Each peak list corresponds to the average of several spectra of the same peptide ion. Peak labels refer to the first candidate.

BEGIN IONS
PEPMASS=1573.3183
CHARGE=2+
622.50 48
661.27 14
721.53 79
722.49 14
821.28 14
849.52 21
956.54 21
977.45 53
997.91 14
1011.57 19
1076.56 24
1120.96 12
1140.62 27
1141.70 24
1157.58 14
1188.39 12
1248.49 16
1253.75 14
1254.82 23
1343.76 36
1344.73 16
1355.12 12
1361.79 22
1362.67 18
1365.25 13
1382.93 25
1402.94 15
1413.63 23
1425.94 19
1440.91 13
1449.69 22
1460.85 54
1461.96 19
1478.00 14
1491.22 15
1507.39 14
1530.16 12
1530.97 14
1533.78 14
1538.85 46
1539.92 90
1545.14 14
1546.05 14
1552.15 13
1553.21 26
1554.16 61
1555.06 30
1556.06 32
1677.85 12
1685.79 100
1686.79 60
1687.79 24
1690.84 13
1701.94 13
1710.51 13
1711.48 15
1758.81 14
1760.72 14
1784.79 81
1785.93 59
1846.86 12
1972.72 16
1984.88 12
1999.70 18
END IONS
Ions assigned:
ion	m/z
y8	849.52
y10	977.45
y11	1140.62
y12	1253.75
y13	1413.63
y16	1685.79
y17	1784.79
b3	622.50
b4	721.53
b7	1076.56
b10	1361.79
b11	1460.85
b10-18	1343.76
b4 isotope	722.49
y11 isotope	1141.70
b10-18 isotope	1344.73
b10 isotope	1362.67
b11 isotope	1461.96
y16 isotope	1686.79
y17 isotope	1785.93
First choice: [iTRAQ8plex]-IGFVPEEATIVGNTC[Carbamidomethyl]LYGATGGQIFAR, 90%
Mods: an iTRAQ 8-plex tag on the N-terminus and carbamidomethylation on C15 | Taxon: Arabidopsis thaliana | Order taken from the database: I1-F3, P5-E7, A8-I10, G12-T14, G18-A19, T20-R27

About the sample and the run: The biological source of the sample is Arabidopsis thaliana. Fragmentation used: CID. Fragment m/z values are accurate only to about 0.5.